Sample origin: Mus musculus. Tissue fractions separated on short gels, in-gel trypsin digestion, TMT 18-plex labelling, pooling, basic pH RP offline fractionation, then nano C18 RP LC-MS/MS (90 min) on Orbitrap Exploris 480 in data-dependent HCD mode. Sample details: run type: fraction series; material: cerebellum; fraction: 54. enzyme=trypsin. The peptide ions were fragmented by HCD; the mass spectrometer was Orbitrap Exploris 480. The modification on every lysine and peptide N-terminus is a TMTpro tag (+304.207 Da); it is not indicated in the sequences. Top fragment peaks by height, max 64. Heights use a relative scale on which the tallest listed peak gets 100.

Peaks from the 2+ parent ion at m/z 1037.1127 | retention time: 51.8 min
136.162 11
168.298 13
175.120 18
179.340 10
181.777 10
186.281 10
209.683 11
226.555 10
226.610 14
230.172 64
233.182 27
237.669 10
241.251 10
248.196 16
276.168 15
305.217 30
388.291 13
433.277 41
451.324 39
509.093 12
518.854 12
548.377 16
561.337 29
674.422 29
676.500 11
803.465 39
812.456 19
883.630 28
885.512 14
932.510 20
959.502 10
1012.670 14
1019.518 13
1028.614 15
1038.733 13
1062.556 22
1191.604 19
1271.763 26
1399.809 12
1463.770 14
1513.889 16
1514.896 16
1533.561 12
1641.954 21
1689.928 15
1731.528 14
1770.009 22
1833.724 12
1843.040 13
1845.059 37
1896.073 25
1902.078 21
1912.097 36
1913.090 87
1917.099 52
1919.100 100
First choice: QQLEEEEKK (confidence 0.99)
Elemental formula: C72[13C]21H156N16[15N]6O29 | Calculated monoisotopic mass: 2072.1935 Da | Precursor mass error: +8.4 ppm | Backbone bonds with an ion: 8 of 8
Labelled peaks: 305.217 -> tag ion; 433.277 -> b(1); 451.324 -> y(1); 561.337 -> b(2); 674.422 -> b(3); 803.465 -> b(4); 883.630 -> y(2); 932.510 -> b(5); 1012.670 -> y(3); 1399.809 -> y(6)